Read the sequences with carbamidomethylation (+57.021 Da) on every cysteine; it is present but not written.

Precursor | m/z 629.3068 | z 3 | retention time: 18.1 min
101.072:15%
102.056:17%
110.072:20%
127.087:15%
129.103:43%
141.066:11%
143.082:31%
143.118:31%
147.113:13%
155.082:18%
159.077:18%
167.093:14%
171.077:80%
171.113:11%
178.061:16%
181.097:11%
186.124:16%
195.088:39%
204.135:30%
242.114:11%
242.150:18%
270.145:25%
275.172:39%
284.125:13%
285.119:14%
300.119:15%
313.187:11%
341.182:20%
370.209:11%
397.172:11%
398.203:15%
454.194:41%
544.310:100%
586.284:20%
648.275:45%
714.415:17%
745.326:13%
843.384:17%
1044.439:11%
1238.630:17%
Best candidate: GHP(+15.99)GP(+15.99)P(+15.99)GPP(+15.99)GEQGLP(+15.99)GVAGK [0.35] or none of these [0.65]
Observed mass: 1884.899 Da
Annotation: [(147.11, "y1"), (204.14, "y2"), (275.17, "y3"), (544.31, "y6"), (714.42, "y8"), (1238.63, "y13"), (195.09, "b2"), (648.28, "b7"), (745.33, "b8"), (1044.44, "b11"), (129.10, "y1-H2O"), (186.12, "y2-H2O"), (167.09, "a2"), (270.15, "int P(+15.99)GV"), (284.13, "int P(+15.99)GP(+15.99)"), (300.12, "int P(+15.99)GE"), (341.18, "int GLP(+15.99)G"), (397.17, "int P(+15.99)GP(+15.99)P(+15.99)"), (398.20, "int P(+15.99)GVAG"), (454.19, "int P(+15.99)GP(+15.99)P(+15.99)G"), (101.07, "imm. Q"), (102.06, "imm. E"), (110.07, "imm. H")]

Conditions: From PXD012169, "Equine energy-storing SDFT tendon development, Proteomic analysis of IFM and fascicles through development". Source species: Equus caballus. Experimental condition: material: superficial digital flexor tendon fascicles; time: 1-2 years. The enzyme used for digestion was trypsin. Acquired on Q Exactive.